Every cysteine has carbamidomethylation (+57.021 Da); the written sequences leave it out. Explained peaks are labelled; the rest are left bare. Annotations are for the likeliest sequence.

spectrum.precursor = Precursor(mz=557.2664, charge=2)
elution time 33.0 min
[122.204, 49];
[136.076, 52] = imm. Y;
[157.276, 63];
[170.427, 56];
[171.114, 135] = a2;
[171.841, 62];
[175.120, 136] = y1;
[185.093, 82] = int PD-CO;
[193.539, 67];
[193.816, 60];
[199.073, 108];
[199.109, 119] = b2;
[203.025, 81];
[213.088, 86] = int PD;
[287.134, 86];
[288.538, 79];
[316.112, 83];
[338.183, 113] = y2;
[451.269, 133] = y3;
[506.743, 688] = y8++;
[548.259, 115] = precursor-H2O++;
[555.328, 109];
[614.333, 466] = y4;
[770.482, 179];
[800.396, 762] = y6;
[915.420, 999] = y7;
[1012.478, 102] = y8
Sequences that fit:
1) TPDGQ(deam)YIYR - firm
Molecular formula: C50H72N12O17
Theoretical neutral mass: 1112.5138 Da
Intensity explained: 79%
Bonds covered: 7 of 8
Residues the ladder does not order: G4-Q5

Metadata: The specimen is from Homo sapiens. The protein sample was treated with trypsin for digestion. Fragmentation type: HCD.